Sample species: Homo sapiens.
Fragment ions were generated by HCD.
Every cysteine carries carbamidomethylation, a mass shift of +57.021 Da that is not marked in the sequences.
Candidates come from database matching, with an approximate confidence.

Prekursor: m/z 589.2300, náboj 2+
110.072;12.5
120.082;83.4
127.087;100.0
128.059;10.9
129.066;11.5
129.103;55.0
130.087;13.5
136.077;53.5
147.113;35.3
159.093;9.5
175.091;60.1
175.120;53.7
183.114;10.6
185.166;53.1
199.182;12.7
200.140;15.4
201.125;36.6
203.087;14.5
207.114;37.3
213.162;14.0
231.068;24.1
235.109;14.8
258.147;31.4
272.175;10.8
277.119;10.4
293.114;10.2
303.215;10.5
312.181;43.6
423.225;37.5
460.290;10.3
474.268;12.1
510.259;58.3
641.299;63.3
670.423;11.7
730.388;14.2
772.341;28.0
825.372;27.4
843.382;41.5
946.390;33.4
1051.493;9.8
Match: [+43.0058]-MCAMMSFEK - firm, 99%
Theoretical neutral mass: 1176.4436 Da
Precursor error: +1.6 ppm
Backbone bonds with an ion: 6 of 8
From protein: Protein-glutamine gamma-glutamyltransferase 4 (TGM4, P49221)
Taxon: Homo sapiens
Observed mass: 1176.445 Da
Stretches of unproven order: M1-C2, F7-E8
Annotated peaks: 147.113 [y1], 423.225 [y3], 510.259 [y4], 641.299 [y5], 772.341 [y6], 843.382 [y7], 129.103 [y1-H2O], 130.087 [y1-NH3], 258.147 [y2-H2O], 825.372 [y7-H2O], 120.082 [immonium F]